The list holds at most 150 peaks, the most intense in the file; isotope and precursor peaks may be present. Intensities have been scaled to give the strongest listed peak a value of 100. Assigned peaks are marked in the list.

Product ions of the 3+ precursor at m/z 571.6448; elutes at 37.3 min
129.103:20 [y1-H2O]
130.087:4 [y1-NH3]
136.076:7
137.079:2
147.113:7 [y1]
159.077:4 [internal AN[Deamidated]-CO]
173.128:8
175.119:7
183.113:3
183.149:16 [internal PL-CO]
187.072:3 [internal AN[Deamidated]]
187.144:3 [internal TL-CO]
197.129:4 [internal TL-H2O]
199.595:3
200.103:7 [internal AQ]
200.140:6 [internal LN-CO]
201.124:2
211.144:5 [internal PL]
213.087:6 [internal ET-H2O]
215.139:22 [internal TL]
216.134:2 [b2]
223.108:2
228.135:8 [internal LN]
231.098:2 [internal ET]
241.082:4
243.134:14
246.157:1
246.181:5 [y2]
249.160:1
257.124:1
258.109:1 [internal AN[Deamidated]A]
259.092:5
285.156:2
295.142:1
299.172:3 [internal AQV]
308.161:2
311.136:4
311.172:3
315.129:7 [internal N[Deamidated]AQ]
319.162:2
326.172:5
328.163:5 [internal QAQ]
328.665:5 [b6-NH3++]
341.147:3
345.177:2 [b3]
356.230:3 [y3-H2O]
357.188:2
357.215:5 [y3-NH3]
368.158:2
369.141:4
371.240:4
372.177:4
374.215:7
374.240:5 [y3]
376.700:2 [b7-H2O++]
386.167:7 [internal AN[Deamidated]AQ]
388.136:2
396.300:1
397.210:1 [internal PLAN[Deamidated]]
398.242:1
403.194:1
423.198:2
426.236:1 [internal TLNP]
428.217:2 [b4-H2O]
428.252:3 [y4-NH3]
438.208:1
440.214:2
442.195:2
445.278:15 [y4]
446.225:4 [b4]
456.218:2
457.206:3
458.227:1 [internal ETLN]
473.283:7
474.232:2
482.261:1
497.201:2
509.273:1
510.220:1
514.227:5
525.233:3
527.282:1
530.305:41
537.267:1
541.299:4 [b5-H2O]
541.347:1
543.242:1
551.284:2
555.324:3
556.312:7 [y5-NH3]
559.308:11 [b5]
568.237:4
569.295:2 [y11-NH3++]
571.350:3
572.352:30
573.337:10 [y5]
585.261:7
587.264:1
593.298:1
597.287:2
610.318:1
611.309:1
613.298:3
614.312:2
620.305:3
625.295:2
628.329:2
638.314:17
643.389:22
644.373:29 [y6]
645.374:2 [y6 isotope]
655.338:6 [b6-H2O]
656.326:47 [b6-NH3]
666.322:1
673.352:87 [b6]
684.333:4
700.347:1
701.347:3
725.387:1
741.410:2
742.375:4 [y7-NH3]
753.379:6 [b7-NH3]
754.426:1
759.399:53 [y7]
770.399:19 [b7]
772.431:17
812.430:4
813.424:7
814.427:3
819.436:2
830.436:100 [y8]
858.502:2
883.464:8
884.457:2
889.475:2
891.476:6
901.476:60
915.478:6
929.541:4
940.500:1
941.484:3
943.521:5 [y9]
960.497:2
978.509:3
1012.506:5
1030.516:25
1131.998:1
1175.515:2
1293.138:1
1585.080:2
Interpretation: SKETLNPLAN[Deamidated]AQAQVK 98%
Modifications: deamidation on N10
Molecular formula: C73H125N21O26
Calculated monoisotopic mass: 1711.9105 Da
Bonds covered: 14 of 15
Stretches of unproven order: S1-K2

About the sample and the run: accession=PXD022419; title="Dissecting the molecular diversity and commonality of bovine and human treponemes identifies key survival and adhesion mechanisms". Cell pellets lysed in SDS/DTT with heating and sonication, FASP digestion with trypsin, desalted; nanoLC on a 50 cm C18 column with a 90 min gradient; Q Exactive data-dependent top-10 HCD. Sample conditions: organism: Treponema phagedenis; material: cell pellet. Digestion was done with trypsin. Mass spectrometer used: Q Exactive.